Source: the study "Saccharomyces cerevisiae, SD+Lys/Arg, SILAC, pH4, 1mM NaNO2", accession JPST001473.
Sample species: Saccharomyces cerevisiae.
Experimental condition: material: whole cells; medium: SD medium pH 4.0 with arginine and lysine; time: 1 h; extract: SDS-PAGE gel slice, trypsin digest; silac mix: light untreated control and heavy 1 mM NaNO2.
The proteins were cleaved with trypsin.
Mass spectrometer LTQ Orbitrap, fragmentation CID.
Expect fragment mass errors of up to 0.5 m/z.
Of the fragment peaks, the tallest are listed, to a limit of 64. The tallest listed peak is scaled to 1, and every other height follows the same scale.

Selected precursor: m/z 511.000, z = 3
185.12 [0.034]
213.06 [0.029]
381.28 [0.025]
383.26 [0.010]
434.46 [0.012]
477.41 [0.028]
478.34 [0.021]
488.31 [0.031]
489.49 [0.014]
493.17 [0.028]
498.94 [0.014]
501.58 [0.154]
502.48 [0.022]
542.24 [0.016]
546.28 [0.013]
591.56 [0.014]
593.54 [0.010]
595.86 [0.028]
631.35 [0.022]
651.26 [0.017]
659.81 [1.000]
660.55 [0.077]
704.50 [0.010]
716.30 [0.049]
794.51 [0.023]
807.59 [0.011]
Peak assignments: 595.86 y11^2 | 631.35 y12^2 | 659.81 y13^2 | 213.06 b2 | 185.12 a2
Shortlist:
#1 VIGAVNTVIPLGNK(+4)K(+4) (probable)
Molecular formula: C69H115[2H]8N19O19 | From protein: Pentafunctional AROM polypeptide (ARO1, P08566) | Observed mass: 1529.978 Da | Order not fixed by the main ion series: V1-I2, V5-K15